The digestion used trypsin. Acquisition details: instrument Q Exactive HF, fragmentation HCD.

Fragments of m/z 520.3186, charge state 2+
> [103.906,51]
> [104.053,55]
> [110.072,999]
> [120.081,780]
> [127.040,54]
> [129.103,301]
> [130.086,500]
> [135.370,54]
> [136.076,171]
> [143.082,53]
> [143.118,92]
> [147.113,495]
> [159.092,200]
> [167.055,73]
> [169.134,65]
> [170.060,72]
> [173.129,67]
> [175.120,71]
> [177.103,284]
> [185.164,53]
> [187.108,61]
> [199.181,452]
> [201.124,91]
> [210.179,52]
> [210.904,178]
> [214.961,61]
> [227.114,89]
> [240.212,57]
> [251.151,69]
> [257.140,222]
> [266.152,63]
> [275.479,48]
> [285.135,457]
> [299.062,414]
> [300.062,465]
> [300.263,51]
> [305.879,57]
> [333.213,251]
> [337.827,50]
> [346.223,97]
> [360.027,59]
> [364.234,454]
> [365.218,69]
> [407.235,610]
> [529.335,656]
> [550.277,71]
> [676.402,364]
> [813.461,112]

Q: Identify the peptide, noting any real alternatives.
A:
* LIHFPVSVK 99%

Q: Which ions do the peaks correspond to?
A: {"147.113": "y1", "333.213": "y3", "529.335": "y5", "676.402": "y6", "813.461": "y7", "407.235": "y7++", "364.234": "b3", "129.103": "y1-H2O", "130.086": "y1-NH3", "346.223": "b3-H2O", "199.181": "a2", "187.108": "VS internal", "251.151": "IH internal", "257.140": "HF-CO internal", "285.135": "HF internal", "110.072": "Imm-H", "120.081": "Imm-F"}

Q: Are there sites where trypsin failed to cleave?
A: Missed cleavages: none.

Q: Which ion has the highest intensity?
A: m/z 110.072 is due to Imm-H, that is, the immonium ion of histidine.